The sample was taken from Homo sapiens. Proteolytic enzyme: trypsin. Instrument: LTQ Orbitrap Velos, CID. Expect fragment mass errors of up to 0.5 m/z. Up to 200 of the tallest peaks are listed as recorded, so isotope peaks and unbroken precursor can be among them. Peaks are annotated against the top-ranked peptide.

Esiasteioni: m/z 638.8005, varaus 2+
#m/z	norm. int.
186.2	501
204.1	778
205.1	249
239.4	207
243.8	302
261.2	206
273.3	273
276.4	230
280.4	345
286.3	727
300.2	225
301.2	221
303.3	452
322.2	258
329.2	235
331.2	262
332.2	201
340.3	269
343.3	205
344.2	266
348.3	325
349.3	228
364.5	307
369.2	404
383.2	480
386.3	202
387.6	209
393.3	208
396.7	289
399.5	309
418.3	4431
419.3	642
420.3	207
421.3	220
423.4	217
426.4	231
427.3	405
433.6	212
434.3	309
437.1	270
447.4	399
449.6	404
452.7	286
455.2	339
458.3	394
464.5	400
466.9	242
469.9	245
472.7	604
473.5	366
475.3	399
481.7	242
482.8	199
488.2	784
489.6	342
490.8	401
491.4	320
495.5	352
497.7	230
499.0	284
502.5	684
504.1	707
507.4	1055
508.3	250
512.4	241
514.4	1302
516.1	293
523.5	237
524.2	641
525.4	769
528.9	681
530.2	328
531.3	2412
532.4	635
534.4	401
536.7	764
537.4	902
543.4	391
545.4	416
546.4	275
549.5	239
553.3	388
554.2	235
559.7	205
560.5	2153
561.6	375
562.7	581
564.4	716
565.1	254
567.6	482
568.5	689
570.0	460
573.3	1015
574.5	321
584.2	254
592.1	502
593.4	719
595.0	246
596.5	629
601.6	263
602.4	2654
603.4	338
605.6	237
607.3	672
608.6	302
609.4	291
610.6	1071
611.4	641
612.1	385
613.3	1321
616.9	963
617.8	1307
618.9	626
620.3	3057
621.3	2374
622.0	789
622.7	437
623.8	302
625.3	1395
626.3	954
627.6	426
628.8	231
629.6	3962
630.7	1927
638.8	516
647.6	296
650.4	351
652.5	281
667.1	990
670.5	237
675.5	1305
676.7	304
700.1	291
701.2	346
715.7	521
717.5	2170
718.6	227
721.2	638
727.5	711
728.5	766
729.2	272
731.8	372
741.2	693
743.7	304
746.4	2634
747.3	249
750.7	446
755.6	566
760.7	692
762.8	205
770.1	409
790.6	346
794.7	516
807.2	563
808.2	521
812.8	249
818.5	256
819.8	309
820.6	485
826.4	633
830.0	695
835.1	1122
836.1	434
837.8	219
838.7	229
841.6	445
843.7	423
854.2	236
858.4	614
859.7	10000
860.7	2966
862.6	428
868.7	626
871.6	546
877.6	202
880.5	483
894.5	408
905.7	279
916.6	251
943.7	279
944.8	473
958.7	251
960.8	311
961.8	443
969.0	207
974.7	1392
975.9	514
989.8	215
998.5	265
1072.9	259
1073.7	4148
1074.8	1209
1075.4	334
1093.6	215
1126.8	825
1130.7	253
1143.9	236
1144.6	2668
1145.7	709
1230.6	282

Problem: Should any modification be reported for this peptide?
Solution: None.

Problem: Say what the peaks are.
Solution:
  303.3 y3+ +VAN
  418.3 y4+ +D
  602.4 y6+ +AL
  717.5 y7+ +D
  560.5 b5+
  675.5 b6+ +D
  859.7 b8+ +AL
  974.7 b9+ +D
  1073.7 b10+ +V
  1144.6 b11+ +A
  514.4 y5-NH3+
  862.6 y8-H2O+
  728.5 b7-H2O+
  841.6 b8-H2O+
  629.6 precursor-H2O++
  419.3 y4+ M+1
  561.6 b5+ M+1
  603.4 y6+ M+1
  718.6 y7+ M+1
  860.7 b8+ M+1
  975.9 b9+ M+1
  1074.8 b10+ M+1

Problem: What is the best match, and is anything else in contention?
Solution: LAPDYDALDVAN
Confidence: 99%

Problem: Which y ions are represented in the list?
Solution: y3, y4, y6 and y7.

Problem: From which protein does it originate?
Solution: Large ribosomal subunit protein uL23 (RPL23A, P62750), residues 140 to 151.

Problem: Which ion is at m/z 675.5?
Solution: mz=675.5; ion=b6+; description=the first 6 residues (LAPDYD), charge 1+

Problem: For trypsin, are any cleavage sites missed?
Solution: None.